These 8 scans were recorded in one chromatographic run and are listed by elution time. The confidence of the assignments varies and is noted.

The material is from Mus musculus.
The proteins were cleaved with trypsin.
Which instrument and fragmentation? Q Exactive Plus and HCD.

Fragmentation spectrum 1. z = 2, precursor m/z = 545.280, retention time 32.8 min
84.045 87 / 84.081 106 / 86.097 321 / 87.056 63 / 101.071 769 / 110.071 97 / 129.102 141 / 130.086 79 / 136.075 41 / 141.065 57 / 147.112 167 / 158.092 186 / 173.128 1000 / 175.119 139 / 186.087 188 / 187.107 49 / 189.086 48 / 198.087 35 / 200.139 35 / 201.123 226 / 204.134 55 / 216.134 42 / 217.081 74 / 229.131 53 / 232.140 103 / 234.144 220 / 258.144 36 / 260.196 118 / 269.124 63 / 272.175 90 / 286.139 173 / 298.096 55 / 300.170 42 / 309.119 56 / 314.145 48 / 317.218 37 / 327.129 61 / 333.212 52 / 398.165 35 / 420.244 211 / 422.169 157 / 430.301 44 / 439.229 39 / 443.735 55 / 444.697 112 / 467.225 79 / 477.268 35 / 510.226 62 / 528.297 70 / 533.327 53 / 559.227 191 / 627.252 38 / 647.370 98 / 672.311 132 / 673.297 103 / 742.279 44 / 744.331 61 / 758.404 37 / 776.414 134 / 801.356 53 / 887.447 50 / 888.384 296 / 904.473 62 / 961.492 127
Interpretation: (cam)-AGQENISVSK
P(correct): 0.85
Bond coverage: 9 of 9 | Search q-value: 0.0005 | Protein match: Sodium/potassium-transporting ATPase subunit alpha-2 (Atp1a2, Q6PIE5) | Residues: 433-442 | Taxon: Mus musculus
What each peak is: 147.112 (y1); 234.144 (y2); 333.212 (y3); 420.244 (y4); 533.327 (y5); 647.370 (y6); 776.414 (y7); 904.473 (y8); 961.492 (y9); 186.087 (b2); 314.145 (b3); 129.102 (y1-H2O); 130.086 (y1-NH3); 216.134 (y2-H2O); 758.404 (y7-H2O); 887.447 (y8-NH3); 443.735 (y8-H2O²⁺); 101.071 (a1); 158.092 (a2); 84.045 (E-H2O immonium); 84.081 (K-NH3 immonium); 86.097 (L/I immonium); 87.056 (N immonium)

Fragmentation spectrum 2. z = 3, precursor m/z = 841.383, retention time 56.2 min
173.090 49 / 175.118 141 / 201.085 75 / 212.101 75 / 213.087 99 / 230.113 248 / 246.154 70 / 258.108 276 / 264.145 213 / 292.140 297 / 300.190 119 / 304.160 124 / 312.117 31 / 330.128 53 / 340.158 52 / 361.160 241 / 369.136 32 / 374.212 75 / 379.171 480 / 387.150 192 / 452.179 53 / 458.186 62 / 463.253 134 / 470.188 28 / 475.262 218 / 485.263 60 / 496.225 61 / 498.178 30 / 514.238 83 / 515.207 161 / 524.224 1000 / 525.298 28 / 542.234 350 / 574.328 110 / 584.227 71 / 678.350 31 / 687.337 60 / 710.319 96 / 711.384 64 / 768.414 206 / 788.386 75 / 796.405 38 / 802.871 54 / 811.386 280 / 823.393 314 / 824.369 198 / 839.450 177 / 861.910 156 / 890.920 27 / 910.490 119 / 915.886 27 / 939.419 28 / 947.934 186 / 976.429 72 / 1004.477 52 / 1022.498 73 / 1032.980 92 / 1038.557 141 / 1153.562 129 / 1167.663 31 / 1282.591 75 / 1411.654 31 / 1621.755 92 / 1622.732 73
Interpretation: (cam)-AEEAGIGDTPNQEDQAAGHVTQAR
P(correct): 0.65
What each peak is: 175.118 (y1); 246.154 (y2); 374.212 (y3); 475.262 (y4); 574.328 (y5); 711.384 (y6); 768.414 (y7); 839.450 (y8); 910.490 (y9); 1038.557 (y10); 1153.562 (y11); 1282.591 (y12); 1621.755 (y15); 811.386 (y15²⁺); 861.910 (y16²⁺); 947.934 (y18²⁺); 1004.477 (y19²⁺); 1032.980 (y20²⁺); 258.108 (b2); 387.150 (b3); 458.186 (b4); 515.207 (b5); 802.871 (y15-NH3²⁺); 939.419 (y18-NH3²⁺); 369.136 (b3-H2O); 230.113 (a2); 173.090 (int EA-CO); 201.085 (int EA); 212.101 (int PN); 312.117 (int EEA-H2O); 330.128 (int EEA); 340.158 (int PNQ); 584.227 (int PNQED)

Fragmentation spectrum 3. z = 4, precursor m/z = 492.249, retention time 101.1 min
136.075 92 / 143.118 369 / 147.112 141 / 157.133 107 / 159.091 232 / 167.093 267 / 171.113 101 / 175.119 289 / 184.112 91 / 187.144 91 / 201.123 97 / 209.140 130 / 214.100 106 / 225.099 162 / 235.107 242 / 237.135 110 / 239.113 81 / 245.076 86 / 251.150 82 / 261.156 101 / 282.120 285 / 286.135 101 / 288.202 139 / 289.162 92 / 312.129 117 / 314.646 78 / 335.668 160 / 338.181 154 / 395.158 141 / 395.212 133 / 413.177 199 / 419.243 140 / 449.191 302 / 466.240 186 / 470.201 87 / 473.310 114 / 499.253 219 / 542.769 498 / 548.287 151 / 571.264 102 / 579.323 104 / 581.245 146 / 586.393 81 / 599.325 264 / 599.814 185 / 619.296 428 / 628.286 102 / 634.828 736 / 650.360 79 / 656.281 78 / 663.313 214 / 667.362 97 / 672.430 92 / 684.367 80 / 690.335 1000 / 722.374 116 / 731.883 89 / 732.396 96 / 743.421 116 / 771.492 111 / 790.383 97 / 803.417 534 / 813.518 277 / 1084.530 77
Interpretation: SSHTWVALSH(cam)IAGLC(cam)NR
P(correct): 0.90
Bond coverage: 12 of 16 | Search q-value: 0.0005 | Protein match: Sodium/potassium-transporting ATPase subunit alpha-3 (Atp1a3, Q6PIC6) | Residues: 404-420 | Taxon: Mus musculus
What each peak is: 175.119 (y1); 289.162 (y2); 449.191 (y3); 225.099 (y3²⁺); 619.296 (y5); 690.335 (y6); 803.417 (y7); 499.253 (y8²⁺); 1084.530 (y9); 542.769 (y9²⁺); 634.828 (y11²⁺); 684.367 (y12²⁺); 312.129 (b3); 413.177 (b4); 581.245 (b5-H2O); 143.118 (int VA-CO); 171.113 (int VA); 201.123 (int LS); 239.113 (int HT); 282.120 (int SH(cam)); 466.240 (int ALSH(cam)); 159.091 (W immonium)

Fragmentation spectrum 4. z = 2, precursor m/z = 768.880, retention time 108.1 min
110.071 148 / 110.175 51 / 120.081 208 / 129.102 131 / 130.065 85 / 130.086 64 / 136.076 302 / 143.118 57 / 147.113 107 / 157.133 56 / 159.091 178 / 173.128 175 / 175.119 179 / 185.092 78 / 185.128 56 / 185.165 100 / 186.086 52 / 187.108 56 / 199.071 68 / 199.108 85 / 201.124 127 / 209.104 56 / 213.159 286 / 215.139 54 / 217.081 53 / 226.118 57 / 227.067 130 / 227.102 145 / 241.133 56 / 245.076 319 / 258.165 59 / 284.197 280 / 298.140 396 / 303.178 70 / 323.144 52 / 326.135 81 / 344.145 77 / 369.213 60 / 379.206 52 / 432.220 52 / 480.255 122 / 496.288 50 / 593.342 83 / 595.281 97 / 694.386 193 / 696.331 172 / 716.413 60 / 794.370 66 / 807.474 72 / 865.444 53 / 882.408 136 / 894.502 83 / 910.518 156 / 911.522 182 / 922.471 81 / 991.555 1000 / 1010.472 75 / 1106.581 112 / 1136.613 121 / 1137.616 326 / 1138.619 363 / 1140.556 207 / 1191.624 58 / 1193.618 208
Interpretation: EN(deam)VSDPSLTITFGR
P(correct): 0.98
Bond coverage: 11 of 13 | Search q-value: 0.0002 | Protein match: Lysosome-associated membrane glycoprotein 1 (Lamp1, P11438) | Residues: 77-90 | Taxon: Mus musculus
What each peak is: 175.119 (y1); 379.206 (y3); 480.255 (y4); 593.342 (y5); 694.386 (y6); 807.474 (y7); 894.502 (y8); 991.555 (y9); 1106.581 (y10); 1193.618 (y11); 245.076 (b2); 344.145 (b3); 227.067 (b2-H2O); 326.135 (b3-H2O); 217.081 (a2); 120.081 (F immonium)

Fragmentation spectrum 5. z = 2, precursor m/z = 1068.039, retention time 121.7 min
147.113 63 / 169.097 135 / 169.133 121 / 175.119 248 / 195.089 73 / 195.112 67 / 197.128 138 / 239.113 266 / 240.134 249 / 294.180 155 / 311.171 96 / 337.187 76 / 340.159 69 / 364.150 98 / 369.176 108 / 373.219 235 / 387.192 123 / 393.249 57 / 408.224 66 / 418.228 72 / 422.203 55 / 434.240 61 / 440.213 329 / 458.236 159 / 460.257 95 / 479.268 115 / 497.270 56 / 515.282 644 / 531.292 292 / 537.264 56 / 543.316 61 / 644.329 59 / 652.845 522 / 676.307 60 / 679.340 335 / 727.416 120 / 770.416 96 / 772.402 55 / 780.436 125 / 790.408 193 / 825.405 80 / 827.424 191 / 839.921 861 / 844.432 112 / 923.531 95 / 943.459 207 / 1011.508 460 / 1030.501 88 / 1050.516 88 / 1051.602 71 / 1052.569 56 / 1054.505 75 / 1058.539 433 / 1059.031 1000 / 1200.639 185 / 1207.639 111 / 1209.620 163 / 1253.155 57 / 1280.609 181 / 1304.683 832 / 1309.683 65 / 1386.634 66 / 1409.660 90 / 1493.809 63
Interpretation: QLVDIREPETQPVC(cam)FFR picked at isotope +1
P(correct): 0.70
What each peak is: 175.119 (y1); 825.405 (y6); 1054.505 (y8); 1280.609 (y10); 1409.660 (y11); 839.921 (y13²⁺); 1309.683 (b11); 1058.539 (precursor-H2O²⁺); 1059.031 (precursor-NH3²⁺)

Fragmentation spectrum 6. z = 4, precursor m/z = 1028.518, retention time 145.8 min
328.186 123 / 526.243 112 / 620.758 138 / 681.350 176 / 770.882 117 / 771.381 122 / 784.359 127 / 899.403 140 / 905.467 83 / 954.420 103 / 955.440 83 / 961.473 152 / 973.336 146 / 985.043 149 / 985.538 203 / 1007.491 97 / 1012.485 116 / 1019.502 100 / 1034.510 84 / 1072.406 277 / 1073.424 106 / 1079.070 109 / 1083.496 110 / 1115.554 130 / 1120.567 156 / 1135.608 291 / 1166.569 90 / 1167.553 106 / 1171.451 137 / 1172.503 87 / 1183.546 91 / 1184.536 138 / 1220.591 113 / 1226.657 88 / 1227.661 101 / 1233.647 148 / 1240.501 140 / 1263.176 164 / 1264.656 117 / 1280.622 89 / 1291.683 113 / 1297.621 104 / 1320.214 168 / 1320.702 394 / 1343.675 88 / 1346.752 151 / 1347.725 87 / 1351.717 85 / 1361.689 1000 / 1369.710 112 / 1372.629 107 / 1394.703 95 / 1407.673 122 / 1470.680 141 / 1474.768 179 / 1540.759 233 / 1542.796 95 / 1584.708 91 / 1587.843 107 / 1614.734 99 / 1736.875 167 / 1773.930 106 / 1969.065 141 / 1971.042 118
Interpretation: MHSAVDC(cam)N(deam)GVVSLVGGPSALTSPVGQLLPEGTTTETEIRK picked at isotope +2
P(correct): 0.90
Bond coverage: 14 of 39 | Protein match: Sodium channel protein type 2 subunit alpha (Scn2a, B1AWN6) | Residues: 644-683 | Taxon: Mus musculus
What each peak is: 1135.608 (y10); 1264.656 (y11); 1361.689 (y12); 681.350 (y12²⁺); 1474.768 (y13); 1587.843 (y14); 1969.065 (y18); 985.043 (y18²⁺); 1079.070 (y20²⁺); 1263.176 (y24²⁺); 1291.683 (y25²⁺); 1320.214 (y26²⁺); 1369.710 (y27²⁺); 526.243 (b5); 973.336 (b9); 1072.406 (b10); 1470.680 (b14); 1584.708 (b16); 1343.675 (y12-H2O); 1240.501 (b12-H2O); 620.758 (b12-H2O²⁺); 784.359 (b16-NH3²⁺); 985.538 (y18²⁺ M+1)

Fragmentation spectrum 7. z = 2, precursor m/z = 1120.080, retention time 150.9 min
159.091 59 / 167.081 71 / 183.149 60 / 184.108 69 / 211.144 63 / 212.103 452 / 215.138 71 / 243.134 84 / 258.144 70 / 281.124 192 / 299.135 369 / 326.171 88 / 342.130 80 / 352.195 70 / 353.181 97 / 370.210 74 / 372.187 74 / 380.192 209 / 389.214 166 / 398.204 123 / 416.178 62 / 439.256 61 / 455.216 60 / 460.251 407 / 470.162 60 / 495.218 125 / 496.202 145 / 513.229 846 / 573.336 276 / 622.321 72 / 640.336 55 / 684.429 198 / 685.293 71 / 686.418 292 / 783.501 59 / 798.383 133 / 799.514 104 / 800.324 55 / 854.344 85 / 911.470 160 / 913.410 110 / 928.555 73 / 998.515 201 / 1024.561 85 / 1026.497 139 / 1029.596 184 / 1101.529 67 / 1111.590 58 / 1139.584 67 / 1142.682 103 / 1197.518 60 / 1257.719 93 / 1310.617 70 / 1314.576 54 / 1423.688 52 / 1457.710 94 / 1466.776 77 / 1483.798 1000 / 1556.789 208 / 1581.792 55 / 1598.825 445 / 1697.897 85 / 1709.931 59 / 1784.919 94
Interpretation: LEPNSVDPEN(deam)ITEILIANQK picked at isotope +1
P(correct): 0.90
Bond coverage: 14 of 19 | Protein match: BDNF/NT-3 growth factors receptor (Ntrk2, P15209) | Residues: 58-77 | Taxon: Mus musculus
What each peak is: 389.214 (y3); 460.251 (y4); 573.336 (y5); 686.418 (y6); 799.514 (y7); 928.555 (y8); 1029.596 (y9); 1142.682 (y10); 1257.719 (y11); 1483.798 (y13); 1598.825 (y14); 1697.897 (y15); 1784.919 (y16); 998.515 (y18²⁺); 243.134 (b2); 640.336 (b6); 1310.617 (b12); 258.144 (y2-NH3); 372.187 (y3-NH3); 1466.776 (y13-NH3); 1581.792 (y14-NH3); 622.321 (b6-H2O); 215.138 (a2); 184.108 (int PN-CO); 212.103 (int PN); 281.124 (int PNS-H2O); 299.135 (int PNS); 342.130 (int DPE); 398.204 (int PNSV); 416.178 (int NSVD); 455.216 (int PEN(deam)I); 513.229 (int PNSVD)

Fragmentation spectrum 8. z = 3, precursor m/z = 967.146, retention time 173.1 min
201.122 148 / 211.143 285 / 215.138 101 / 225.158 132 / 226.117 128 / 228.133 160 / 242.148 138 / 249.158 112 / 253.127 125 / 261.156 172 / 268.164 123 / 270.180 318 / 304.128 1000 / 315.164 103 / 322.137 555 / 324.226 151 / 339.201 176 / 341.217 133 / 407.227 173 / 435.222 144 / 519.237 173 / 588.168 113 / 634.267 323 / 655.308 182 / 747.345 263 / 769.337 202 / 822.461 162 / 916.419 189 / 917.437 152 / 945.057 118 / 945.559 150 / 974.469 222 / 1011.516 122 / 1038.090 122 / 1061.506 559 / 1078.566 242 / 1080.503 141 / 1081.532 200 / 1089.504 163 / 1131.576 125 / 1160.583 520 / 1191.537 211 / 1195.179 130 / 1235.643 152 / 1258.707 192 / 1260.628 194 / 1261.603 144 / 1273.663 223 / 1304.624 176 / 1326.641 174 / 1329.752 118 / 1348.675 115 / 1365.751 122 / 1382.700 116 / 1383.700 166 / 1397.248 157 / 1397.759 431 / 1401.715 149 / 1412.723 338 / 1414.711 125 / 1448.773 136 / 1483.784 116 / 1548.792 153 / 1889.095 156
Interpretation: ASYIPASDGVQNFFQIVSNLLDEENK picked at isotope +1
P(correct): 0.95
Bond coverage: 13 of 25 | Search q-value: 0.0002 | Protein match: Adhesion G protein-coupled receptor B3 (Adgrb3, Q80ZF8) | Residues: 633-658 | Taxon: Mus musculus
What each peak is: 261.156 (y2); 519.237 (y4); 634.267 (y5); 747.345 (y6); 974.469 (y8); 1061.506 (y9); 1160.583 (y10); 1273.663 (y11); 1401.715 (y12); 1548.792 (y13); 322.137 (b3); 435.222 (b4); 1089.504 (b11); 1383.700 (y12-H2O); 304.128 (b3-H2O); 407.227 (a4); 315.164 (int SNL); 341.217 (int QIV)